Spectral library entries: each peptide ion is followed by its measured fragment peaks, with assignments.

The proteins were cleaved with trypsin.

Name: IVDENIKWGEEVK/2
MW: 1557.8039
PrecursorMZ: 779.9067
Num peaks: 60
246.182 2 y2
328.177 1
328.188 2 b3
391.177 1
413.225 1
429.230 1 y7-H2O(2+)
457.159 2
472.205 2 DENI internal
486.266 3 y4-H2O
487.215 1
490.661 2
502.191 4 WGEE internal
504.271 2 y4
561.284 10 y5
563.218 2
585.207 1
600.779 1
600.813 2
604.312 1
613.350 1
616.320 3 y10(2+)
630.279 3
641.326 1
656.312 2
661.364 1
662.358 1
673.846 3 y11(2+)
674.333 7
677.040 1
683.705 2
684.351 3 b6
711.345 2
714.851 2 y12-NH3(2+)
725.685 1
726.305 2
747.050 1
747.361 3 y6
748.378 3
770.895 3 p-H2O(2+)
771.295 2
771.912 2
777.103 1
809.283 1
852.400 1
875.450 16 y7
898.718 1
969.388 2
988.531 3 y8
998.506 1
999.530 1
1038.447 2
1096.557 2
1103.578 1
1172.544 1
1210.522 1
1314.619 2
1346.652 14 y11
1445.739 7 y12
1455.707 5
1558.806 100 p
Reliability: confident, 99%

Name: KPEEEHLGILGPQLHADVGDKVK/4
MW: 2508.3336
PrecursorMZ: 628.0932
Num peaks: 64
284.151 8
319.198 9
361.690 9
375.684 23
420.197 8
451.734 12
495.275 11
496.254 9
517.779 10
531.779 9
546.328 8 y5
550.300 10
562.798 8
566.278 9
574.326 14
583.984 9 b16(3+)
592.572 9
594.253 11
597.320 9
602.330 14 b11(2+)
613.290 56 b5
617.323 14
619.569 10
622.246 11 PEEEH internal
633.031 11 y18(3+)
645.396 28 y6
653.852 10 y12(2+)
654.860 23
673.372 9 y13-H2O(2+)
718.364 8
732.324 8 b6-H2O
735.330 23 PEEEHL internal
740.408 9
747.382 10
750.347 50 b6
751.421 8
760.425 17 y7
788.417 9 b22(3+)
792.361 27
795.456 17 y15(2+)
831.460 16 y8
832.449 13
832.481 22
866.434 8
868.926 16
870.432 9
902.445 14 b8-H2O
906.448 11
920.458 41 b8
931.470 9
932.965 14 b17(2+)
950.510 15 y9-H2O
951.489 9 y9-NH3
968.518 30 y9
990.464 12
1005.547 28
1081.590 9 y10
1363.744 97 y13
1476.819 81 y14
1646.921 99 y16
1760.009 27 y17
2136.080 21 b20
2381.247 100 y22
2509.357 51 p
Reliability: confident, 99%

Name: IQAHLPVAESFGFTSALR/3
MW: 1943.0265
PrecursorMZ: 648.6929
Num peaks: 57
270.113 15
310.216 15 LPV internal
394.252 15
447.279 3
450.248 13 b4
505.945 13
523.793 34 b10(2+)
535.340 17 a5
541.275 7
547.320 9 y5
548.323 16
557.314 9
563.333 2 b5
588.629 16
657.746 10
660.369 12
682.317 11
682.354 15 y13-H2O(2+)
691.367 18 y13(2+)
691.857 12
694.389 36 y6
731.452 13
737.397 12
751.407 100 y7
752.425 6
754.422 16
758.851 7
759.454 13 b7
761.460 9
769.382 12
823.516 10
830.472 13
830.494 14 b8
832.493 10
832.660 4
843.445 12 y16-NH3(2+)
844.386 6
844.481 1
845.855 10
847.467 10
861.991 9
898.495 9 y8
899.489 35
902.453 12
911.949 12
959.531 12 b9
967.496 4 y9-H2O
985.505 7 y9
986.511 12
1008.054 9
1013.969 8
1028.535 5 b10-H2O
1029.559 9
1046.566 17 b10
1108.540 13
1252.669 4
1411.963 2
Reliability: confident, 99%

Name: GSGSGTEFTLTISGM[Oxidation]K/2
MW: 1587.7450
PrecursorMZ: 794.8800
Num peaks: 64
202.082 4 b3
270.103 5
345.105 4
370.199 4
393.169 4
395.132 5
396.163 4
417.182 4
419.194 4
428.138 4
438.201 6 y4
447.184 14 b6
460.245 4
487.291 4
517.291 5
518.269 7
540.202 11
547.173 4
558.219 18 b7-H2O
574.263 4
580.734 4
593.278 4
602.506 4
629.373 8
652.321 16 y6
654.324 5
657.306 4
659.153 4
679.267 5
679.852 4
685.334 4 y13-H2O(2+)
700.412 7
705.279 25 b8-H2O
708.273 5
714.349 4 y14-NH3(2+)
714.458 4
722.851 8 y14(2+)
737.777 4
754.877 6
756.350 5
757.426 46
759.249 4
762.868 7
763.880 8
765.407 15 y7
767.853 4
776.318 4
786.371 13 p-NH3(2+)
802.466 4 y8-CH4SO
852.409 4
866.460 39 y8
885.485 32
995.512 5 y9-H2O
1013.529 10 y9
1015.537 6
1032.538 7
1142.571 13 y10
1146.603 4
1244.640 4
1262.604 5
1300.645 4 y12
1552.727 22
1570.713 17
1588.740 100 p
Reliability: confident, 99%